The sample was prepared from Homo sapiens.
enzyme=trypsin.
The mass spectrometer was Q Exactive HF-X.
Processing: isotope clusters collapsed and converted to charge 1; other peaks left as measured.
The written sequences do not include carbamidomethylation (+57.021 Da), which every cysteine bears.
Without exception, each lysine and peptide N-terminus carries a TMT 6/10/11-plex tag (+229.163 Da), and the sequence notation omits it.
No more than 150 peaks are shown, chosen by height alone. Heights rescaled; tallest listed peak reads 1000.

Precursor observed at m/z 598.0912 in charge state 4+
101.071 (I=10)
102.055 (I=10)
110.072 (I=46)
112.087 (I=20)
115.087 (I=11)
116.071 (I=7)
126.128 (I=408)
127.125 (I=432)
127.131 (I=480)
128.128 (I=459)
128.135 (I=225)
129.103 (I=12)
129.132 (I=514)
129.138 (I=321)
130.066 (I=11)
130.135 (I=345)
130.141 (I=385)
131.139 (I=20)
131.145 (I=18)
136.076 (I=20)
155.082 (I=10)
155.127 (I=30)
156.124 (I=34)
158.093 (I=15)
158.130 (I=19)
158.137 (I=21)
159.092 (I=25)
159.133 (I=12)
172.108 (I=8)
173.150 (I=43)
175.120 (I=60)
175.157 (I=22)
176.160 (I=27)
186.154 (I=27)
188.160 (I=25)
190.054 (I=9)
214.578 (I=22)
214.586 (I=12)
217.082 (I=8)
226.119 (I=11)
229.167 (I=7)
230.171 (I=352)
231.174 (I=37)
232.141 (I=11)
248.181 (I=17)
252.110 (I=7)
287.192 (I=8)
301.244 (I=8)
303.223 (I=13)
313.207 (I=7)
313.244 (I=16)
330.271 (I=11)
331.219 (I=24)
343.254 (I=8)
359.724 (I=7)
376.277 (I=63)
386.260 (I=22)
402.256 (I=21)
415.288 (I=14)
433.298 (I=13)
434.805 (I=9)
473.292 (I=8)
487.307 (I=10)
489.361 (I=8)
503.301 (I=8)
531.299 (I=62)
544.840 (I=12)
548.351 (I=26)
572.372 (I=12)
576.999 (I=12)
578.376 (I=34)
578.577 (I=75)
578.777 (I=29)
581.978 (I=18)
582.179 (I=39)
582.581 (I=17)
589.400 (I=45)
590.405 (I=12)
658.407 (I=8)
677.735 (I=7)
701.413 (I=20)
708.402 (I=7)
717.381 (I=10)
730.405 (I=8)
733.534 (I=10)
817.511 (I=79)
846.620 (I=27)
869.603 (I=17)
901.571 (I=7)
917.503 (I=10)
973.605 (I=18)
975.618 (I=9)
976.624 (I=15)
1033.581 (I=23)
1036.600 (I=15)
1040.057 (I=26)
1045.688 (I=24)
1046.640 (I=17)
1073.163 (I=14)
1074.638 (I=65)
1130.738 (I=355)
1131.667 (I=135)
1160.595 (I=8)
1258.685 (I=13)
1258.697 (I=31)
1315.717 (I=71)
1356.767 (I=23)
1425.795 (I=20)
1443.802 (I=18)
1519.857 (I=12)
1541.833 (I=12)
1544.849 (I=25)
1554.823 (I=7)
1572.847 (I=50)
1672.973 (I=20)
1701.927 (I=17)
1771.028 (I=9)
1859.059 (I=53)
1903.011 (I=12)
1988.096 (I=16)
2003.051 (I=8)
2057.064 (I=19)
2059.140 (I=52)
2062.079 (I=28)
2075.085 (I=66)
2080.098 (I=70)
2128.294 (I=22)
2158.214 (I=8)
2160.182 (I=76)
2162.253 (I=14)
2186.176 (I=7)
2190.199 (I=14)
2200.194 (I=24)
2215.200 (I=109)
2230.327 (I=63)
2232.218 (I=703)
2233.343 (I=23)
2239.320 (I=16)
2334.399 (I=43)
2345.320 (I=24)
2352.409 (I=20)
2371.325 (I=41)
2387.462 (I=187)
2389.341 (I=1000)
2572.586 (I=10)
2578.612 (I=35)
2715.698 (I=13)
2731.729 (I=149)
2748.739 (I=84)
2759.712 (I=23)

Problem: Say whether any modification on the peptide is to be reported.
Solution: None.

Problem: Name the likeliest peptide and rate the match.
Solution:
#1 TAEWKGPQSEVEKGR (prob. 99%)

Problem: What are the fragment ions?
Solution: y1 at 175.120 | y2 at 232.141 | y3 at 589.400 | y4++ at 359.724 | y5 at 817.511 | y7 at 1033.581 | y9 at 1258.697 | y10 at 1315.717 | y11 at 1672.973 | y12 at 1859.059 | y13 at 1988.096 | y14 at 2059.140 | b1 at 331.219 | b2 at 402.256 | b3 at 531.299 | b4 at 717.381 | b5 at 1074.638 | b6 at 1131.667 | b8 at 1356.767 | b9 at 1443.802 | b10 at 1572.847 | b13 at 2158.214 | y1-NH3 at 158.093 | y3-NH3 at 572.372 | y4-NH3 at 701.413 | b9-H2O at 1425.795 | b10-H2O at 1554.823 | a1 at 303.223 | a3 at 503.301 | a5 at 1046.640 | a10 at 1544.849 | precursor at 2389.341 | immonium Q at 101.071 | immonium E at 102.055 | immonium R-NH3 at 112.087 | immonium W at 159.092 | cleaved tag at 230.171 | reporter ion at 126.128 | reporter ion at 127.125 | reporter ion at 127.131 | reporter ion at 128.128 | reporter ion at 128.135 | reporter ion at 129.132 | reporter ion at 129.138 | reporter ion at 130.135 | reporter ion at 130.141 | reporter ion at 131.139 | reporter ion at 131.145 | cleaved tag M+1 at 231.174 | y3 M+1 at 590.405

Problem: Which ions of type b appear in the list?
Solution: b1, b2, b3, b4, b5, b6, b8, b9, b10 and b13.

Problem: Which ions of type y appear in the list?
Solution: y1, y2, y3, y4, y5, y7, y9, y10, y11, y12, y13 and y14.